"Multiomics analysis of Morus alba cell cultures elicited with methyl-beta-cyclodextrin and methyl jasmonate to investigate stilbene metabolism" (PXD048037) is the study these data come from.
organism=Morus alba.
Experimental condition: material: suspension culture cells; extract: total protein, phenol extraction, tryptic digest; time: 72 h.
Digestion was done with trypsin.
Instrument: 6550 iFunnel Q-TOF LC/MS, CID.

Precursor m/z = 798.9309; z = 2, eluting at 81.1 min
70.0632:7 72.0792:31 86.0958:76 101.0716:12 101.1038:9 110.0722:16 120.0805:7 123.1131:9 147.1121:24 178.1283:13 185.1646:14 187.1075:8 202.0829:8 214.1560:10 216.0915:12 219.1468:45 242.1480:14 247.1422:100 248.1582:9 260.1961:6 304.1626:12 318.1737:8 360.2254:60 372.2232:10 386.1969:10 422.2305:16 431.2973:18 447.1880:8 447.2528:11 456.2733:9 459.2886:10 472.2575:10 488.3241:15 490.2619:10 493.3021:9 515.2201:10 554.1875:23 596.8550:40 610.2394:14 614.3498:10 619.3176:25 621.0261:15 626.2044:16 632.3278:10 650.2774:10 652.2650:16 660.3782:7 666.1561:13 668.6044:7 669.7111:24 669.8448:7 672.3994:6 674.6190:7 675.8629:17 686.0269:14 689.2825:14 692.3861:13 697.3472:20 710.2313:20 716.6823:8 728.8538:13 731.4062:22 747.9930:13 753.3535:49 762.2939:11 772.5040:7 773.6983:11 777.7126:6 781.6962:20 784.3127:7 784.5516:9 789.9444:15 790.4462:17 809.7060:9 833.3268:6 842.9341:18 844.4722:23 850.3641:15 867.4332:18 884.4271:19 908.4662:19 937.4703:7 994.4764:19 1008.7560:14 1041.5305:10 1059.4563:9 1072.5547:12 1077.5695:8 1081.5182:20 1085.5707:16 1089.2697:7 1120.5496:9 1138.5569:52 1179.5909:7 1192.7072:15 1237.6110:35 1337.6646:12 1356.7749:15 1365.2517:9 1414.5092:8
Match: VFIVGSGALGC[Carbamidomethyl]EFLK 99%
Modified residues: carbamidomethylation on C11; Molecular formula: C74H117N17O20S; Neutral mass: 1595.847 Da
Identified fragments: 72.0792 [imm. V]; 86.0958 [imm. L/I]; 120.0805 [imm. F]; 147.1121 [y1]; 202.0829 [internal GSG]; 219.1468 [a2]; 242.1480 [internal GAL]; 247.1422 [b2]; 260.1961 [y2]; 360.2254 [b3]; 431.2973 [a4]; 459.2886 [b4]; 619.3176 [y12^2]; 660.3782 [b7]; 675.8629 [y13^2]; 731.4062 [b8]; 753.3535 [y6]; 937.4703 [y8]; 1081.5182 [y10]; 1120.5496 [y11-H2O]; 1138.5569 [y11]; 1237.6110 [y12]; 1337.6646 [b13]